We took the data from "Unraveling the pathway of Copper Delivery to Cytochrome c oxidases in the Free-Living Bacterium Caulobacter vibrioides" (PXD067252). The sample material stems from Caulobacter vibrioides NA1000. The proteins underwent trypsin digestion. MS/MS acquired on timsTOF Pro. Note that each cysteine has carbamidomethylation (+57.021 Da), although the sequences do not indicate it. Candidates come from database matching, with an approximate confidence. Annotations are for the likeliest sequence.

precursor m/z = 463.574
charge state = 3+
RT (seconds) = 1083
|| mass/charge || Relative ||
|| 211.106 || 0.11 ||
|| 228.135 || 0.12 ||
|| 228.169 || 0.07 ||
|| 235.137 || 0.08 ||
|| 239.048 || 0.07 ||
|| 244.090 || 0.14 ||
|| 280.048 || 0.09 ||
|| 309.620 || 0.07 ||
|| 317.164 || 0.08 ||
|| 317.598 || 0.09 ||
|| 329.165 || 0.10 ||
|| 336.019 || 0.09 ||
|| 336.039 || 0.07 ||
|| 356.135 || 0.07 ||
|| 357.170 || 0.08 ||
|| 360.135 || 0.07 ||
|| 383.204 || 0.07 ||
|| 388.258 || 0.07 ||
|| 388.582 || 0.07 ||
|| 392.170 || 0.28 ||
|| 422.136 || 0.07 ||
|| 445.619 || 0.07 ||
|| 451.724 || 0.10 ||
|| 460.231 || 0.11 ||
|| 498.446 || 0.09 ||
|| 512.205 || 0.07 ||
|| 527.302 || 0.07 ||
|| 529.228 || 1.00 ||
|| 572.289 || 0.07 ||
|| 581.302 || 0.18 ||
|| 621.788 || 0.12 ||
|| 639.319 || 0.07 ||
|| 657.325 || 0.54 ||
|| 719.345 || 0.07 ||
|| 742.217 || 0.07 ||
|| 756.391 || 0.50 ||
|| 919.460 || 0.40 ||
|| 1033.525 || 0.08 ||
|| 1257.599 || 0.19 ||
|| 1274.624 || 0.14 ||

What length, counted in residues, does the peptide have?
11 residues long.

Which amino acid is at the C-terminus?
Arginine, symbol R.

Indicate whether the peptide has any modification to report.
No modification to report.

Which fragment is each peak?
y3 at 392.170 | y4 at 529.228 | y5 at 657.325 | y5^2 at 329.165 | y6 at 756.391 | y7 at 919.460 | y7^2 at 460.231 | y9^2 at 581.302 | b2 at 228.135 | y4-17 at 512.205 | y7-17^2 at 451.724 | y9-18^2 at 572.289 | y10-18 at 1257.599 | b2-17 at 211.106 | int VK at 228.169

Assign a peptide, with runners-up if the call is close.
LNEIYVKHCGR [confident, 99%]